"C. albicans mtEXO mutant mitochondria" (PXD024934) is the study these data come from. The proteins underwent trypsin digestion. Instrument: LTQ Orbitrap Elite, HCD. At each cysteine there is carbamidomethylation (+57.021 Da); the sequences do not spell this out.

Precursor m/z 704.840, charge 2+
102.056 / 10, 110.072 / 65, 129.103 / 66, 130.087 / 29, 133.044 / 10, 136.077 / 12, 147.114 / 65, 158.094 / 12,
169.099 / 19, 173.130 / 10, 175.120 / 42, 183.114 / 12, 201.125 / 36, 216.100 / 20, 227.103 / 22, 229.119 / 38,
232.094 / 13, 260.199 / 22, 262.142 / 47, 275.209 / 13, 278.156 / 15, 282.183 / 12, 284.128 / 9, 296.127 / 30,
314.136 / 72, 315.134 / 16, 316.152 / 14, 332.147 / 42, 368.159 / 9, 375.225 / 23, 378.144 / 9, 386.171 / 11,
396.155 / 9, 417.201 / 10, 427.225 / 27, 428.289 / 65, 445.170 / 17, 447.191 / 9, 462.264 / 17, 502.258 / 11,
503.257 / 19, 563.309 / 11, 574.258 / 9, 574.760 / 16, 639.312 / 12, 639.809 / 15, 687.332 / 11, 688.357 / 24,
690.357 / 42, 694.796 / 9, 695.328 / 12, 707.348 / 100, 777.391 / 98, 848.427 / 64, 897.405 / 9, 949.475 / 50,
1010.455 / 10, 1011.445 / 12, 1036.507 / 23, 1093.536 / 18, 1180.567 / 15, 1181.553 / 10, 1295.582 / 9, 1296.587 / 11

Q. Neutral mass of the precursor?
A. 1407.665 Da. Working: subtract the proton mass 1.00728 from the m/z, then multiply by 2.

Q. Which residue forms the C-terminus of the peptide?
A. Residue: arginine (R).

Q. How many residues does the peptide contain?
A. 15 residues in total.

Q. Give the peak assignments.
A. [(175.120, "y1 +R"), (690.357, "y7"), (777.391, "y8 +S"), (848.427, "y9 +A"), (949.475, "y10 +T"), (1036.507, "y11 +S"), (1093.536, "y12 +G"), (1180.567, "y13 +S"), (1295.582, "y14 +D"), (229.119, "b2 +LD"), (316.152, "b3 +S"), (158.094, "y1-NH3"), (201.125, "a2"), (216.100, "internal ASG"), (232.094, "internal SGS"), (1296.587, "y14 isotope")]

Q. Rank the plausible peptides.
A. LDSGSTASGNSSGLR - 0.99

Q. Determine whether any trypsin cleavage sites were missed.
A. Missed sites: 0.

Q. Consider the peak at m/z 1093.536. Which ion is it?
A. Ion y12 is the peak at m/z 1093.536: the last 12 residues (GSTASGNSSGLR), charge 1+.